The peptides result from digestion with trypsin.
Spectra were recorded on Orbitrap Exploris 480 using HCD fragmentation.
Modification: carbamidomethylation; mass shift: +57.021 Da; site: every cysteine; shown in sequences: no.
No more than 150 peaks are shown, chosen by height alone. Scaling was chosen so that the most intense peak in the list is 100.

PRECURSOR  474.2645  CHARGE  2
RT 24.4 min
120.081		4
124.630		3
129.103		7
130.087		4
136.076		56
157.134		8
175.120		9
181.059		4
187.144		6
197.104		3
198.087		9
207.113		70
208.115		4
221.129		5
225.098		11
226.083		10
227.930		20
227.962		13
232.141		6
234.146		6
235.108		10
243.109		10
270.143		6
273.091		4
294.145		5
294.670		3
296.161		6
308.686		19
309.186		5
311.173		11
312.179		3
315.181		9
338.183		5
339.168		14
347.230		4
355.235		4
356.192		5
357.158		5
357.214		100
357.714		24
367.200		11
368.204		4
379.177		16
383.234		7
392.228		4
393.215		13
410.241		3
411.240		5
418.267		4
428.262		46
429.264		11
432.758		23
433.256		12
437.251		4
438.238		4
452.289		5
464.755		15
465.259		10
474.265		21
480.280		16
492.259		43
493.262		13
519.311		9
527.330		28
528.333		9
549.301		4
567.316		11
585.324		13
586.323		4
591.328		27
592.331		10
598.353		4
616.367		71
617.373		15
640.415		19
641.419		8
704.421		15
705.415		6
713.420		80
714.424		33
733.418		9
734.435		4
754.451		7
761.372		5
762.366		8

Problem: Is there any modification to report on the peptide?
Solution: No, nothing to report.

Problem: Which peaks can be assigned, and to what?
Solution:
- 234.146: y2
- 347.230: y3
- 418.267: y4
- 519.311: y5
- 616.367: y6
- 308.686: y6++
- 713.420: y7
- 357.214: y7++
- 235.108: b2
- 129.103: y1-H2O
- 130.087: y1-NH3
- 598.353: y6-H2O
- 207.113: a2
- 474.265: prec++
- 296.161: PPT internal
- 367.200: PPTA internal
- 480.280: PPTAL internal
- 567.316: PPTALS internal
- 136.076: immonium Y
- 208.115: a2 13C
- 309.186: y6++ 13C
- 357.714: y7++ 13C
- 368.204: PPTA internal 13C
- 617.373: y6 13C
- 714.424: y7 13C

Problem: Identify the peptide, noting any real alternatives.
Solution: AYPPTALSK [very strong, 99%]